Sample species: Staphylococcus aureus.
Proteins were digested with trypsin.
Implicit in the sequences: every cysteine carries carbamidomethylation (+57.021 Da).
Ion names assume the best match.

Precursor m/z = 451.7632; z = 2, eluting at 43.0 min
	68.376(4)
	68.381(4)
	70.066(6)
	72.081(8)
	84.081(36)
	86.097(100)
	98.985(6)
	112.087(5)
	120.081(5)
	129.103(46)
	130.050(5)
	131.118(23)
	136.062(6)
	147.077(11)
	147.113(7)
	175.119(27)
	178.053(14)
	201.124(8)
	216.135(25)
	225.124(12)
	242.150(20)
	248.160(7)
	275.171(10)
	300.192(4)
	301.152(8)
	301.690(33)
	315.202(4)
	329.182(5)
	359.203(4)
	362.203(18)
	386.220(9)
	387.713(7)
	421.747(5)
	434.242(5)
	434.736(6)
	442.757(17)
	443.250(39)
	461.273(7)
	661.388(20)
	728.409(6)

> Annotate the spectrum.
86.097	imm. L/I
443.250	parent-NH3++
84.081	imm. K-NH3
301.690	y5++
175.119	y1+
442.757	parent-H2O++
301.152	b3+
387.713	y7++
728.409	b7+
112.087	imm. R-NH3
359.203	y6++

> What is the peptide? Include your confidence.
KGDLASRR [99%]
Probable co-eluting peptide: IQSLVSKQ [z=2] - y1+ 147.077, b2+ 242.150, y2+ 275.171, b3+ 329.182, y3+ 362.203, y4+ 461.273, y6+ 661.388